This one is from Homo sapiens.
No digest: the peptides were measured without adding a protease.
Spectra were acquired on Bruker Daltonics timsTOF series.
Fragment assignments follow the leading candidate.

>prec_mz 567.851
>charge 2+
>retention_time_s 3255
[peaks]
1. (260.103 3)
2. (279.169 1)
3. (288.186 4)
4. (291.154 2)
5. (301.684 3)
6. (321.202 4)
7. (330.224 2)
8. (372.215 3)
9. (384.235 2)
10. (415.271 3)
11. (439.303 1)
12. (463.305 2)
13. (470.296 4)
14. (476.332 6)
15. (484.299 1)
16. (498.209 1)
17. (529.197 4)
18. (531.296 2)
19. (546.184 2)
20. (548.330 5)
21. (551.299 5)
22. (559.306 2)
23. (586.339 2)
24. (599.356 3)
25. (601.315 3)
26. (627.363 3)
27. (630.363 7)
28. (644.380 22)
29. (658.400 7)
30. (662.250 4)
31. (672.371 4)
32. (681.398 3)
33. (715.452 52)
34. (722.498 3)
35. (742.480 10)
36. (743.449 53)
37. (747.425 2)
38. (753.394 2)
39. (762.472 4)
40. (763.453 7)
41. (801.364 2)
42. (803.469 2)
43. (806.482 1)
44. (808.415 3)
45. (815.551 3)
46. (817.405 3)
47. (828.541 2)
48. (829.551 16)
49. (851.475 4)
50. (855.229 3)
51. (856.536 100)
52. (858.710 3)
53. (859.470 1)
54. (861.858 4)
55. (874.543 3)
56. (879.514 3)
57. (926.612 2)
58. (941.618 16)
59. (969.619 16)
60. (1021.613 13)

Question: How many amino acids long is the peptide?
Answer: The peptide has 9 residues.

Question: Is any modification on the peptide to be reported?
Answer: Nope.

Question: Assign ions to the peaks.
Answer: y2 +LF 279.169, y7 874.543, y8 +F 1021.613, b5 644.380, b6 +V 743.449, b7 +L 856.536, b8 +L 969.619, b5-NH3 627.363, a6 715.452, a7 828.541, a8 941.618, int IRN 384.235, int FIRN 531.296

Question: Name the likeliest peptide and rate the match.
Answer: IFIRNVLLF
Conf.: highly likely, 90%
Next best: RIVFAGVILF (less likely, 5%)

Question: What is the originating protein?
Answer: Reticulophagy regulator 3 (RETREG3, Q86VR2), residues 153 to 161.

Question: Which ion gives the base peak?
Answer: For m/z 856.536, the assignment is b7: the first 7 residues (IFIRNVL), charge 1+.